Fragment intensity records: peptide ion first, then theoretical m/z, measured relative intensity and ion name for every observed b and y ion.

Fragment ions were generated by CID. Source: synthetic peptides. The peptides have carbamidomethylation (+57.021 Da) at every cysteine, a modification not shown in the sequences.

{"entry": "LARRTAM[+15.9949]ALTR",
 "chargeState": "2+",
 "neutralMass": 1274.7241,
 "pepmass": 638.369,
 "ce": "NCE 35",
 "masses": [185.128, 276.167, 299.693, 304.165, 335.211, 341.230, 389.251, 390.208, 408.729, 444.248, 460.288, 468.258, 497.331, 500.790, 546.309, 551.313, 581.827, 598.378, 669.415, 678.360, 779.408, 816.451, 887.488, 935.509, 1000.572, 1101.620],
 "heights": [0.1, 0.4, 0.6, 0.2, 0.1, 4.6, 0.5, 0.1, 0.2, 1.1, 2.3, 3.3, 6.0, 0.8, 0.9, 6.2, 1.6, 100.0, 0.4, 0.9, 4.4, 0.4, 0.3, 4.1, 0.3, 1.1],
 "annotation": ["b2", "y2", "b5++", "y5++", "b6++", "b3", "y3", "y7++", "b7++", "b8++", "y4", "y8++", "b4", "b9++", "y9++", "b10++", "y10++", "b5", "b6", "y6", "y7", "b7", "b8", "y8", "b9", "b10"]}

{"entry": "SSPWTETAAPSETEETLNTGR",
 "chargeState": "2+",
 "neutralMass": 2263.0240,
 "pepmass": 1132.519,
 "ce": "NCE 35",
 "masses": [333.188, 447.231, 458.203, 559.251, 560.315, 575.273, 661.363, 667.315, 688.294, 738.352, 789.341, 790.405, 853.397, 860.378, 919.448, 931.416, 996.961, 1020.496, 1028.468, 1045.487, 1115.500, 1149.538, 1236.570, 1244.543, 1333.623, 1345.591, 1404.660, 1474.633, 1475.697, 1576.745, 1603.676, 1704.724, 1705.787, 1806.835, 1817.808, 1931.850, 1992.915],
 "heights": [0.6, 2.1, 0.2, 0.8, 1.5, 0.1, 2.5, 0.2, 1.3, 0.3, 2.1, 2.5, 0.1, 5.7, 2.0, 18.4, 0.1, 5.0, 1.0, 40.3, 5.8, 0.9, 2.2, 2.0, 100.0, 0.9, 36.1, 0.9, 9.2, 6.4, 1.3, 0.9, 3.0, 1.3, 1.2, 0.5, 0.1],
 "annotation": ["y3", "y4", "b4", "b5", "y5", "y10++", "y6", "y12++", "b6", "y14++", "b7", "y7", "y16++", "b8", "y8", "b9", "y18++", "y9", "b10", "y19++", "b11", "y10", "y11", "b12", "y12", "b13", "y13", "b14", "y14", "y15", "b15", "b16", "y16", "y17", "b17", "b18", "y18"]}

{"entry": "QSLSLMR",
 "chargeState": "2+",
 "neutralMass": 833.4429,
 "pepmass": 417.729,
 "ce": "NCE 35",
 "masses": [175.119, 216.098, 306.159, 310.183, 329.182, 419.243, 506.276, 529.298, 619.360, 660.339, 706.392],
 "heights": [76.5, 11.2, 66.7, 7.8, 18.8, 0.3, 52.6, 8.7, 16.0, 7.3, 100.0],
 "annotation": ["y1", "b2", "y2", "y5++", "b3", "y3", "y4", "b5", "y5", "b6", "y6"]}

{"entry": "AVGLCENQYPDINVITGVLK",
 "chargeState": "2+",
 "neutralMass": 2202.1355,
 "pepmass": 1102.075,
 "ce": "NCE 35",
 "masses": [341.218, 359.265, 416.287, 501.249, 517.334, 536.324, 630.292, 630.419, 666.382, 729.487, 730.411, 744.334, 787.433, 843.530, 872.393, 956.614, 988.512, 1035.456, 1071.641, 1132.509, 1168.694, 1247.536, 1331.757, 1360.620, 1459.816, 1474.663, 1573.732, 1573.858, 1686.816, 1702.901, 1787.863, 1844.885, 1862.932, 1943.953],
 "heights": [0.1, 0.5, 2.3, 1.0, 8.0, 0.3, 9.6, 9.6, 0.4, 4.6, 2.1, 2.9, 2.5, 17.3, 8.3, 6.7, 1.2, 31.2, 4.1, 1.4, 100.0, 2.8, 30.7, 4.6, 6.5, 1.7, 8.5, 8.5, 2.9, 2.8, 1.0, 0.4, 1.8, 1.1],
 "annotation": ["b4", "y3", "y4", "b5", "y5", "y10++", "b6", "y6", "y12++", "y7", "y13++", "b7", "y14++", "y8", "b8", "y9", "y17++", "b9", "y10", "b10", "y11", "b11", "y12", "b12", "y13", "b13", "b14", "y14", "b15", "y15", "b16", "b17", "y16", "b18"]}

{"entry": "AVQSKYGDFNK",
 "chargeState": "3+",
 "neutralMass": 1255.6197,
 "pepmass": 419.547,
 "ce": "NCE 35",
 "masses": [131.081, 147.113, 171.113, 204.616, 257.653, 261.156, 262.129, 290.640, 299.171, 339.184, 367.695, 372.172, 386.203, 408.224, 425.209, 436.219, 479.735, 514.298, 523.251, 543.764, 555.764, 580.273, 593.299, 677.362, 734.383, 743.336, 849.410, 871.431, 958.463, 996.479],
 "heights": [0.1, 0.1, 9.1, 0.1, 0.2, 0.1, 0.1, 0.2, 2.3, 0.4, 0.3, 0.9, 0.4, 1.4, 0.1, 0.9, 17.4, 0.5, 0.3, 100.0, 0.4, 0.9, 0.9, 0.1, 0.1, 0.5, 0.1, 0.1, 0.1, 0.1],
 "annotation": ["y2++", "y1", "b2", "y3++", "b5++", "y2", "y4++", "y5++", "b3", "b6++", "b7++", "y6++", "b4", "y3", "b8++", "y7++", "y8++", "b5", "y4", "y9++", "b10++", "y5", "y10++", "b6", "b7", "y6", "b8", "y7", "y8", "b9"]}

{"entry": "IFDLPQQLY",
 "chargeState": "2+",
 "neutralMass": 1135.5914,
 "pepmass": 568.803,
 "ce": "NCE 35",
 "masses": [182.081, 261.160, 295.165, 376.187, 423.224, 489.271, 551.282, 586.324, 648.335, 714.382, 761.419, 842.441, 876.446, 955.525],
 "heights": [11.6, 2.4, 8.6, 18.6, 8.0, 72.1, 9.5, 2.8, 100.0, 8.3, 2.3, 17.7, 1.7, 34.6],
 "annotation": ["y1", "b2", "y2", "b3", "y3", "b4", "y4", "b5", "y5", "b6", "y6", "b7", "y7", "b8"]}

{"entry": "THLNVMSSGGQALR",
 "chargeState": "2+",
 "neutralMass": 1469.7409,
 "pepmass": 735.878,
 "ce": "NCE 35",
 "masses": [239.114, 288.203, 352.198, 359.240, 388.206, 392.195, 435.711, 464.221, 466.241, 487.299, 503.261, 544.320, 556.761, 565.309, 592.280, 601.342, 616.824, 648.822, 685.354, 688.374, 696.350, 775.406, 783.382, 870.414, 906.446, 927.435, 984.457, 1005.515, 1112.515, 1119.557, 1183.552, 1232.642, 1296.636],
 "heights": [19.7, 4.4, 24.3, 3.5, 1.2, 0.1, 0.4, 1.4, 14.1, 2.9, 0.4, 7.4, 0.3, 41.8, 0.5, 19.4, 1.8, 0.6, 20.2, 22.6, 32.6, 51.5, 9.2, 7.9, 100.0, 3.7, 2.5, 26.6, 4.7, 63.9, 4.7, 71.1, 8.1],
 "annotation": ["b2", "y2", "b3", "y3", "y8++", "b7++", "b8++", "b9++", "b4", "y4", "y10++", "y5", "b11++", "b5", "b12++", "y6", "y12++", "b13++", "y13++", "y7", "b6", "y8", "b7", "b8", "y9", "b9", "b10", "y10", "b11", "y11", "b12", "y12", "b13"]}